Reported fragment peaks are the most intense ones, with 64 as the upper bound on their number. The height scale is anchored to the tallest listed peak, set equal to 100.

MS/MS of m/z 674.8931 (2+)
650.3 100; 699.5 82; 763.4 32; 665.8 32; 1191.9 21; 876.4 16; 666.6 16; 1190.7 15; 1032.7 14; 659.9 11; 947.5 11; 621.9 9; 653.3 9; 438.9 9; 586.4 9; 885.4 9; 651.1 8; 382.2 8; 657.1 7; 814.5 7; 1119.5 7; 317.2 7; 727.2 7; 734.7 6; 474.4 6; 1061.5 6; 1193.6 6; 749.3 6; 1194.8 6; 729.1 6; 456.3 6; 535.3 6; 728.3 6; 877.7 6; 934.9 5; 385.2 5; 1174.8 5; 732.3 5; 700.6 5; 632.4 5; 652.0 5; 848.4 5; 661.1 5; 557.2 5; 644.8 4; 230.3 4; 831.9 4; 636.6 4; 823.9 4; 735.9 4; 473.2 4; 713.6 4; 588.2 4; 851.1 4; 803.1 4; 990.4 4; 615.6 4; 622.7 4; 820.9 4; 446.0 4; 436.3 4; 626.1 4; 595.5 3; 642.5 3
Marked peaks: 473.2 = y4; 586.4 = y5 +I; 699.5 = y6 +L; 814.5 = y7 +D; 885.4 = y8 +A; 1032.7 = y9 +F; 317.2 = b1 +[+229.1629]-S; 535.3 = b3 +FA; 650.3 = b4 +D; 763.4 = b5 +L; 876.4 = b6 +I; 947.5 = b7 +A; 1061.5 = b8 +N; 1174.8 = b9 +L; 385.2 = y3-NH3; 456.3 = y4-NH3; 632.4 = b4-H2O; 436.3 = a2; 665.8 = precursor-H2O 2+; 651.1 = b4 isotope; 700.6 = y6 isotope
Candidate peptides:
1. [+229.1629]-SFADLIANLR [99%]
Mods: a TMT 6/10/11-plex tag on the N-terminus
Formula: C58[13C]4H102N15[15N]O17
Calculated mass: 1347.7713 Da
Bonds covered: 9 of 9
Source protein: ATP-binding cassette sub-family C member 4 (Abcc4, E9Q236)
Measured neutral mass: 1347.772 Da
Stretches of unproven order: none

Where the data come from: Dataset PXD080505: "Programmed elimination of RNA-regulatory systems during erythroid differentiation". The study covers Homo sapiens and Mus musculus. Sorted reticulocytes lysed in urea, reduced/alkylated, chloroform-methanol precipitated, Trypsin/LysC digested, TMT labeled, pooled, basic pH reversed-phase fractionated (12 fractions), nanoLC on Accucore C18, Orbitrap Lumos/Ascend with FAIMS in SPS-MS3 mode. Protease for the digest: trypsin. For these spectra the fragmentation method was CID. Fragment m/z values are accurate only to about 0.5.